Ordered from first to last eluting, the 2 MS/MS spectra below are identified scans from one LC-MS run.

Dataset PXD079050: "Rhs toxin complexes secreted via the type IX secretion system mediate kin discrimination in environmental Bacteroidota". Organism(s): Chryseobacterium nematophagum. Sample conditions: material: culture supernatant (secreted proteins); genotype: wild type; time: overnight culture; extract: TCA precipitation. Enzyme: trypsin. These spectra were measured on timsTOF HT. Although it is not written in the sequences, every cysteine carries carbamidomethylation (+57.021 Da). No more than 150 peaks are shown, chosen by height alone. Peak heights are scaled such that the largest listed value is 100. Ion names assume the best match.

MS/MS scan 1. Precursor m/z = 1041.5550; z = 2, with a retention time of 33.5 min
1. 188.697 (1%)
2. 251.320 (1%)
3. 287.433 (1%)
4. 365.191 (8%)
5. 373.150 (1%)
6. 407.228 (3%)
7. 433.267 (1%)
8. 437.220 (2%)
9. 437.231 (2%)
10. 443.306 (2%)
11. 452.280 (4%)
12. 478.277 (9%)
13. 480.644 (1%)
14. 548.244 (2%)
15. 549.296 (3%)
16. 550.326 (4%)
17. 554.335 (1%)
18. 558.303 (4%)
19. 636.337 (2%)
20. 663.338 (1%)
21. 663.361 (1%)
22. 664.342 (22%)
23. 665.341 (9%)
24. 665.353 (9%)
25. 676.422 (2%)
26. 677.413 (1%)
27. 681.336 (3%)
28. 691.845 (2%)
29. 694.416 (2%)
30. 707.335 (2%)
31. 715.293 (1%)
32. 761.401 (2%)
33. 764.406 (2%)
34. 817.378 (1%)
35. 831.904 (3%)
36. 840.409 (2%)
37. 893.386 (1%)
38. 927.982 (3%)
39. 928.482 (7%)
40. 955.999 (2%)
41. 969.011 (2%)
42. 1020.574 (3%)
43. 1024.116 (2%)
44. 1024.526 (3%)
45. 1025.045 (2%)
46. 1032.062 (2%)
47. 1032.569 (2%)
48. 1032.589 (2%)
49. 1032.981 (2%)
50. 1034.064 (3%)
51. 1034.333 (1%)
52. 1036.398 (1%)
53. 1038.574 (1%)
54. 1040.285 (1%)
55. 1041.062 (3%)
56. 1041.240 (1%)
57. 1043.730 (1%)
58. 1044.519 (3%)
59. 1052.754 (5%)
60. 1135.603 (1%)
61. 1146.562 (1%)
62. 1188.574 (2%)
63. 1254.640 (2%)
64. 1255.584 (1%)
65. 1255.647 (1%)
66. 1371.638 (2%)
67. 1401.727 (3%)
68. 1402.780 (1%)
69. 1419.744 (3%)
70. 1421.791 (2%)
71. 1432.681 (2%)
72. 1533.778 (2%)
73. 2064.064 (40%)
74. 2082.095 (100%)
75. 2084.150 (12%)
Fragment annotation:
mz,ion
365.191,b3
478.277,b4
664.342,b6
665.341,b6 isotope
694.416,y6
761.401,b7
927.982,y18++
1020.574,y10-H2O
1038.574,y10
1044.519,b10
1135.603,y11-H2O
1188.574,b12
1371.638,b14-NH3
1401.727,y14-NH3
1533.778,y15
2082.095,p
Peptide call: VQHIAN[Deamidated]PPADGSSIAYTLVK
Probability: 85%
Other possibilities: nothing close

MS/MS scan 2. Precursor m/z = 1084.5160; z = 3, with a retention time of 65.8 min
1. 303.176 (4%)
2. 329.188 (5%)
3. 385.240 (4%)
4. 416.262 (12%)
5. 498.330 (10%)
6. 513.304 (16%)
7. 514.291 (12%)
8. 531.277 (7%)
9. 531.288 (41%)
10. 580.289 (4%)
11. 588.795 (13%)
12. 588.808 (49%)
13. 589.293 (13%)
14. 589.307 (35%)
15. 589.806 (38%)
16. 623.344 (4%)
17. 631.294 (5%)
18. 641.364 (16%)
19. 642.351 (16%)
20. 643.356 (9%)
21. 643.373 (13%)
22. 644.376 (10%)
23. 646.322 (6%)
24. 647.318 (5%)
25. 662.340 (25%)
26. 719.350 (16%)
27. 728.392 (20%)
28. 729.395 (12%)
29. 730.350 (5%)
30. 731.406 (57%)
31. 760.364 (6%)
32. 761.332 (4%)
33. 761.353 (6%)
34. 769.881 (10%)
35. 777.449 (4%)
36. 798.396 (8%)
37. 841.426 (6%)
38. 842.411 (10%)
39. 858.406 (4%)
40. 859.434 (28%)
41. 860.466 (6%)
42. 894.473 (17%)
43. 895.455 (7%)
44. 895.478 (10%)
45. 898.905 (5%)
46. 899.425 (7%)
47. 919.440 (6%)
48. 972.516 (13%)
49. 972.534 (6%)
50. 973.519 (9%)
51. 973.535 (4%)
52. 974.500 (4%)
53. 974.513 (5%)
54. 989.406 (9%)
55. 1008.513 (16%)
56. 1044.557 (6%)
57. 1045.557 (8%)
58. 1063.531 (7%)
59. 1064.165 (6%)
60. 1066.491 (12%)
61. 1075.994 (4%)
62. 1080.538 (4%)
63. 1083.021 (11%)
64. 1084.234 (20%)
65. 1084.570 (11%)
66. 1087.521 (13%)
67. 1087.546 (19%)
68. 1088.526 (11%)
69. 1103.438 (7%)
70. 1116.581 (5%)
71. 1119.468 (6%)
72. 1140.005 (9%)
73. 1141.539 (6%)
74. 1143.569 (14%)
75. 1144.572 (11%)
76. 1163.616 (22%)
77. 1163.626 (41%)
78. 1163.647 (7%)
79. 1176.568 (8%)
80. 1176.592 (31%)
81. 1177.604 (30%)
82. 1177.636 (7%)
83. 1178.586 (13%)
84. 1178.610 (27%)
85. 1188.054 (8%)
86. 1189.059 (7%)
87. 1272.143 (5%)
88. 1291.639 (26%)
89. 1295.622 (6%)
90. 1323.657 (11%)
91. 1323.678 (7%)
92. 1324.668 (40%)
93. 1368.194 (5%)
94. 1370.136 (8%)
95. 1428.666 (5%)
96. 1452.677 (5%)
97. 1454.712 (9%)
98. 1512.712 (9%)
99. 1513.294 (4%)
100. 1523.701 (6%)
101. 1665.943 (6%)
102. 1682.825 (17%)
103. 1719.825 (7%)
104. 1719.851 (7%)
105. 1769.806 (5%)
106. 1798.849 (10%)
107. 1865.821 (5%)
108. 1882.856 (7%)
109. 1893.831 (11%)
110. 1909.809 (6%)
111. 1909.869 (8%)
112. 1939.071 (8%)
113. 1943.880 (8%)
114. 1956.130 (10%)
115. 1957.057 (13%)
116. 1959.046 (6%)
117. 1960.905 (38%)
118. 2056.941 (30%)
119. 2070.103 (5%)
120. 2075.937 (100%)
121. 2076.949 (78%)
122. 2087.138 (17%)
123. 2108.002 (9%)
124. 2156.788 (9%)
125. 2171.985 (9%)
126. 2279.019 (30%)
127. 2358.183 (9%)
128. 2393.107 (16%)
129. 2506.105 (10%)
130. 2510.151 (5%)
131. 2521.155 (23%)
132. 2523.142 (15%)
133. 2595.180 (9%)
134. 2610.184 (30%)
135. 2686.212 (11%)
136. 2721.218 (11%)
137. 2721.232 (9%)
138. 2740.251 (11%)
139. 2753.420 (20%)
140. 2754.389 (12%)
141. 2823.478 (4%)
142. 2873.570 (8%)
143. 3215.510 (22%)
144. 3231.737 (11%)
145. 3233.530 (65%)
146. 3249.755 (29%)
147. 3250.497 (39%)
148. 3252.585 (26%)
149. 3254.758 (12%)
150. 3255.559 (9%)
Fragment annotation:
mz,ion
303.176,y2
329.188,b3
416.262,y3
513.304,b5
531.277,y9-H2O++
531.288,y4
580.289,y10-NH3++
588.808,y10++
589.307,y10++ isotope
589.806,y10++ 2nd isotope
623.344,b6-H2O
641.364,b6
646.322,internal PANYSI
662.340,y11++
719.350,y12++
728.392,b7
729.395,b7 isotope
731.406,y6
769.881,y13++
798.396,y14++
841.426,b8-H2O
842.411,b8-NH3
859.434,b8
894.473,y7
895.478,y7 isotope
899.425,y16++
972.516,b9
973.519,b9 isotope
1008.513,y8
1087.546,b10
1176.592,y10
1177.604,y10 isotope
1178.610,y10 2nd isotope
1188.054,y21-H2O++
1291.639,b12
1323.678,y11
1370.136,y24++
1454.712,b13
1512.712,y27++
1682.825,y15
1943.880,y17-NH3
1960.905,y17
2075.937,b19
2076.949,b19 isotope
2108.002,y18
2393.107,y21
2506.105,y22-H2O
2521.155,b23
2721.218,y24-H2O
2721.232,b25
Peptide call: VQTALQSMLN[Deamidated]GFYDSGTNFPANYSIDIQR
Probability: 99%
Other possibilities: nothing close